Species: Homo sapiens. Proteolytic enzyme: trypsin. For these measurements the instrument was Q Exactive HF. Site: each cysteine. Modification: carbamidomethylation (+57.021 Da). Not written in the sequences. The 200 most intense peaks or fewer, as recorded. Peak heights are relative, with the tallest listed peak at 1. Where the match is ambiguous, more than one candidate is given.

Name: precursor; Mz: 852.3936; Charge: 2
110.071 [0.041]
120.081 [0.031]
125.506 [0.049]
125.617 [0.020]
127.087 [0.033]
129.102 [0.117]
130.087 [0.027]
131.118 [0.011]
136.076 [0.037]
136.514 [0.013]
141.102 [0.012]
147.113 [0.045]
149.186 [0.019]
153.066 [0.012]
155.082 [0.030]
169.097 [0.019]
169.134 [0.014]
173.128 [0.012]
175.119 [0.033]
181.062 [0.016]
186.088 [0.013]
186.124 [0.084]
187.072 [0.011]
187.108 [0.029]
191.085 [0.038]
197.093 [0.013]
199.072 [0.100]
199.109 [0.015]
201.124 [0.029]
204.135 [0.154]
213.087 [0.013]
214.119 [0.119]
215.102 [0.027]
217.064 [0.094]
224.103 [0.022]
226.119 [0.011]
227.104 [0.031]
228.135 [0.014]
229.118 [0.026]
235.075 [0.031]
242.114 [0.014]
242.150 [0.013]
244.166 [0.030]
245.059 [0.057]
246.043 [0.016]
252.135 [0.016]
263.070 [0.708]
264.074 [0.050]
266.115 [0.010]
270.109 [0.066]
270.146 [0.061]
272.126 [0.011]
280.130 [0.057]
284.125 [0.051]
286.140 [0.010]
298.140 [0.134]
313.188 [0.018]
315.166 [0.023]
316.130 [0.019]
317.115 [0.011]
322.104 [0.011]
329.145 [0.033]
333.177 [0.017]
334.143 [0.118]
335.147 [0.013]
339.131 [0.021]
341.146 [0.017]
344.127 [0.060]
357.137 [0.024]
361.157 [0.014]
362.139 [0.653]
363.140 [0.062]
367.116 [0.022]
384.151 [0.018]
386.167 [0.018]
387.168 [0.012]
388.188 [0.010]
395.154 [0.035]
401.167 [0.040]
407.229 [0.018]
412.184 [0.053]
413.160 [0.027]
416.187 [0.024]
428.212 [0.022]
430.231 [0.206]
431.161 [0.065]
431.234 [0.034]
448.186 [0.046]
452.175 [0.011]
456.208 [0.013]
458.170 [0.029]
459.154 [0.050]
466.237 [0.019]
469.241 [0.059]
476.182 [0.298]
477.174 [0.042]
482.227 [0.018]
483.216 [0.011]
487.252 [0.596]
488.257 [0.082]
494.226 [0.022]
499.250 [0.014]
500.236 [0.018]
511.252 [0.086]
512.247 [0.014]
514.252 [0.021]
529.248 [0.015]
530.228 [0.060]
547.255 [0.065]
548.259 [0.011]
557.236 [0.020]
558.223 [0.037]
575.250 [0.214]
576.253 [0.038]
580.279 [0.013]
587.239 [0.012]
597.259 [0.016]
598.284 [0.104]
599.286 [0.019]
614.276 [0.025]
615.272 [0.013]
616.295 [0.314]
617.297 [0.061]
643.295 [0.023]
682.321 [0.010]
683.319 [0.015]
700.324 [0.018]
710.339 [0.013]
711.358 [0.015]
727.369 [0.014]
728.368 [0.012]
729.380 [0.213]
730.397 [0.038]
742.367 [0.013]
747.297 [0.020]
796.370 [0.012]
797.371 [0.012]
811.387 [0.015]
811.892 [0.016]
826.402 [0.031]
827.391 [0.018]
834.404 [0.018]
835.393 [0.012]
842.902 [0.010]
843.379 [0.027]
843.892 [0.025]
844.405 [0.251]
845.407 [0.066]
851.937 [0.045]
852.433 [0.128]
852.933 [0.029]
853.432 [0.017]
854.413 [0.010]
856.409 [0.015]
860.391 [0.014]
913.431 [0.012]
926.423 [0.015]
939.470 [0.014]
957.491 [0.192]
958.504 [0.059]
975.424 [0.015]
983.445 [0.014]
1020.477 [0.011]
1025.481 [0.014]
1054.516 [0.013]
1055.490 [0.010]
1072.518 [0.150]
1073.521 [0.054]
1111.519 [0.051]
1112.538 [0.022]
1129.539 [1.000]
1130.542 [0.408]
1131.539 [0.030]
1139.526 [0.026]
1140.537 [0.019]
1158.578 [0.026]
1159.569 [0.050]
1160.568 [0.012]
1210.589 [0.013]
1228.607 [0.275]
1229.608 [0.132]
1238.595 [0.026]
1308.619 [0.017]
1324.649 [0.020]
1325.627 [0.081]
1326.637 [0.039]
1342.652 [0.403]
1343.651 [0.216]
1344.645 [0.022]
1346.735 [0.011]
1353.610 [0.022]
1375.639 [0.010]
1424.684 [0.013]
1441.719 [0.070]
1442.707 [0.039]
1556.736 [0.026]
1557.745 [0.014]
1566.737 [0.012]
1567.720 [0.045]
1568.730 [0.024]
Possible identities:
- M[Oxidation]DVNVGDIDIEGPEGK (99%)
Mods: oxidation on M1
Molecular formula: C70H114N18O29S
Bonds covered: 15 of 15
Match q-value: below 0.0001
Observed mass: 1702.773 Da
Assigned peaks: int(GP-CO) 127.087; y1-H2O 129.102; y1-NH3 130.087; y1 147.113; int(GP) 155.082; y2-H2O 186.124; int(EG) 187.072; y2-NH3 187.108; b2-CH4SO 199.072; int(PE-CO) 199.109; int(DI-CO) 201.124; y2 204.135; int(VN) 214.119; int(DV) 215.102; int(PE) 227.104; int(DI) 229.118; a2 235.075; b2-H2O 245.059; b2 263.070; b2 iso1 264.074; int(EGP-H2O) 266.115; int(VGD) 272.126; int(EGP) 284.125; int(GDI) 286.140; b3-CH4SO 298.140; int(VNV) 313.188; y3-H2O 315.166; int(DVN) 329.145; y3 333.177; a3 334.143; a3 iso1 335.147; int(GPEG) 341.146; b3-H2O 344.127; b3 362.139; b3 iso1 363.140; int(NVGD) 386.167; int(GDID) 401.167; b4-CH4SO 412.184; int(DVNV) 428.212; y4 430.231; y4 iso1 431.234; a4 448.186; b4-H2O 458.170; b4-NH3 459.154; y5-H2O 469.241; b4 476.182; y5 487.252; y5 iso1 488.257; b5-CH4SO 511.252; a5 547.255; a5 iso1 548.259; b5-H2O 557.236; b5-NH3 558.223; b5 575.250; b5 iso1 576.253; y6-H2O 598.284; y6-H2O iso1 599.286; y6 616.295; y6 iso1 617.297; y7 729.380; b7 747.297; y8-H2O 826.402; y8 844.405; y8 iso1 845.407; b8 860.391; y9 957.491; y10-H2O 1054.516; y10-NH3 1055.490; y10 1072.518; y10 iso1 1073.521; y11-H2O 1111.519; y11 1129.539; y11 iso1 1130.542; y11 iso2 1131.539; y12-H2O 1210.589; y12 1228.607; y12 iso1 1229.608; y13-H2O 1324.649; y13-NH3 1325.627; y13-NH3 iso1 1326.637; y13 1342.652; y13 iso1 1343.651; y13 iso2 1344.645; b13-H2O 1353.610; y14-NH3 1424.684; y14 1441.719; y15 1556.736; y15 iso1 1557.745